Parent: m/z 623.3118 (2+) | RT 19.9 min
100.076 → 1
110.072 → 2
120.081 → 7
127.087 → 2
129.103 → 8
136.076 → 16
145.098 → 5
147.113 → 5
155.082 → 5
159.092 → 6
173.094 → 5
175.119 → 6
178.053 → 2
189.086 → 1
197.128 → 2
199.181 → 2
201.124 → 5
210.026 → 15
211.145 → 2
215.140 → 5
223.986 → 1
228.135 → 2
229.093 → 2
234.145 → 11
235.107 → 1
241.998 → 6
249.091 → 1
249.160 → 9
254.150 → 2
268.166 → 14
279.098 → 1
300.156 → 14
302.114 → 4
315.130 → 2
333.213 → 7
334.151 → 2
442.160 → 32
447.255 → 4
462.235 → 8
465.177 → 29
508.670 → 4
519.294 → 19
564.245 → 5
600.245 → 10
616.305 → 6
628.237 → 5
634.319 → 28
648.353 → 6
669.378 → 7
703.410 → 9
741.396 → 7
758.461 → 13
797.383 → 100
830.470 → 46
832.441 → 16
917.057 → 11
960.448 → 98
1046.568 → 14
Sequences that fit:
  ATLYYDWVSK	0.99
Molecular formula: C60H84N12O17; Monoisotopic mass: 1244.6077 Da; Protein: AP2 domain transcription factor AP2IX-4 (BN1205_082810, B9QDW5); Residues: 669-678; Taxon: Toxoplasma gondii; Observed mass: 1244.609 Da; Residues whose order the peaks leave open: A1-T2
Fragment assignments:
129.103	y1-H2O
136.076	immonium Y
145.098	a2
147.113	y1
155.082	b2-H2O
159.092	immonium W
173.094	b2
197.128	TL-H2O internal
215.140	TL internal
234.145	y2
268.166	b3-H2O
279.098	YD internal
302.114	DW internal
333.213	y3
442.160	YYD internal
465.177	YDW internal
519.294	y4
564.245	YDWV internal
616.305	y5-H2O
628.237	YYDW internal
634.319	y5
797.383	y6
960.448	y7

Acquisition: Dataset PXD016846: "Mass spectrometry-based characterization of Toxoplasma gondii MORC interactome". The study's record names Toxoplasma gondii RH and Toxoplasma gondii PRU. Sample conditions: genotype: HA-Flag-tagged MORC, ku80 knockout; material: parasite cell extract, affinity purified eluate gel band; treatment: anti-FLAG pull-down of MORC. Digestion: trypsin.